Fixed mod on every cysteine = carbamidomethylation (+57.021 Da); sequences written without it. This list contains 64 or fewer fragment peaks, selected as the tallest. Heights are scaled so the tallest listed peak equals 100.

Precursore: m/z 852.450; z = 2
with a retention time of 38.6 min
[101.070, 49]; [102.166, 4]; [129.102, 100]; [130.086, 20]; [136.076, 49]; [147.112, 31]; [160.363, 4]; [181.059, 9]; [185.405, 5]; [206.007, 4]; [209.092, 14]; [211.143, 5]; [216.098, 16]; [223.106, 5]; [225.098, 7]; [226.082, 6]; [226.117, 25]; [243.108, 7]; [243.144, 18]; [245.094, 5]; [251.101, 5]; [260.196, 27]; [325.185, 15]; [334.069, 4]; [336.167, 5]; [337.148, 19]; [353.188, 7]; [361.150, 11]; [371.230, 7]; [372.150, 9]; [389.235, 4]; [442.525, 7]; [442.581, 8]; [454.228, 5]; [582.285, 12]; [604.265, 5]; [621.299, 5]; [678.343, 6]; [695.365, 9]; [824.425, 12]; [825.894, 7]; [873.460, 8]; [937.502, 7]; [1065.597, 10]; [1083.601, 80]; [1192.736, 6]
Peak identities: 101.070: immonium Q | 129.102: y1-H2O | 130.086: y1-NH3 | 136.076: immonium Y | 147.112: y1 | 223.106: a2 | 251.101: b2 | 260.196: y2 | 325.185: int(PIN) | 361.150: b3-H2O | 371.230: y3-H2O | 372.150: int(NEQ) | 389.235: y3 | 454.228: int(PINE) | 582.285: int(PINEQ) | 604.265: b5-NH3 | 621.299: b5 | 695.365: int(PINEQL) | 873.460: y7 | 1065.597: y9-H2O | 1083.601: y9
Match: YSQNKPINEQLEIK
How sure: fairly confident, 90%
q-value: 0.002
Precursor neutral mass: 1702.885 Da

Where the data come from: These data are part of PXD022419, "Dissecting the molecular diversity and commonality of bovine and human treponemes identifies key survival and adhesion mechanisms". Conditions of this sample: material: cell pellet. The proteins had been digested by trypsin. The peptides were measured on Q Exactive.